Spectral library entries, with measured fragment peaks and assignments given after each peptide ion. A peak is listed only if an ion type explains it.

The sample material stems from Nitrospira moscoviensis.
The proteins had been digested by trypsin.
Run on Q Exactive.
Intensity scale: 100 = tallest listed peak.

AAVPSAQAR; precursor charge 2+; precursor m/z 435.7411
70.065,56 "imm P"
72.081,100 "imm V"
84.045,6 "imm Q-NH3"
101.071,6 "imm Q"
112.087,5 "imm R-NH3"
115.086,11 "a2"
143.081,26 "b2"
157.097,5 "int PS-CO"
158.091,7 "y1-NH3"
169.132,2 "int VP-CO"
175.118,26 "y1"
185.091,6 "int PS"
197.128,16 "int VP"
242.148,5 "b3"
246.155,3 "y2"
256.128,2 "int PSA"
315.170,33 "y6²⁺"
445.247,9 "y4"
532.280,26 "y5"
611.316,3 "y6-H2O"
612.307,2 "y6-NH3"
629.333,51 "y6"
Assignment confidence: confident